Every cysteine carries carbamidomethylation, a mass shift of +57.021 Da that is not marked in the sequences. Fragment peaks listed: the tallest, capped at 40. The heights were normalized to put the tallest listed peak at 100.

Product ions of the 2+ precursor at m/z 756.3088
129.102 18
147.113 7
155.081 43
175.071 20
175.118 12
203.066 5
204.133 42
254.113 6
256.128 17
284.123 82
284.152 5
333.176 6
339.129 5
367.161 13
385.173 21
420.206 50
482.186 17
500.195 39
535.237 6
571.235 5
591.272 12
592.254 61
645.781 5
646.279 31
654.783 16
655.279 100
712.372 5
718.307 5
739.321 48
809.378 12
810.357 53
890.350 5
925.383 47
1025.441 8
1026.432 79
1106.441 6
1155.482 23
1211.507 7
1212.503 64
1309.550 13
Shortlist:
#1 DSPGETDAFGN(deam)SEGK 99%
Theoretical neutral mass: 1510.6060 Da; Precursor error: -1.9 ppm; Share of listed intensity explained: 85%; Observed mass: 1510.603 Da; Order not shown by the fragments: D1-S2
Peak identities: 147.11 -> y1+, 204.13 -> y2+, 333.18 -> y3+, 420.21 -> y4+, 535.24 -> y5+, 592.25 -> y6+, 739.32 -> y7+, 810.36 -> y8+, 925.38 -> y9+, 1026.43 -> y10+, 1155.48 -> y11+, 1212.50 -> y12+, 1309.55 -> y13+, 655.28 -> y13++, 203.07 -> b2+, 129.10 -> y1-H2O+, 646.28 -> y13-H2O++, 339.13 -> b4-H2O+, 175.07 -> a2+, 155.08 -> int(PG), 284.12 -> int(PGE), 385.17 -> int(PGET), 500.20 -> int(PGETD), 571.24 -> int(PGETDA)

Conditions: The sample was sourced from Mus musculus. Proteins were cut into peptides with trypsin. Fragment spectra were generated by HCD and measured on Q Exactive.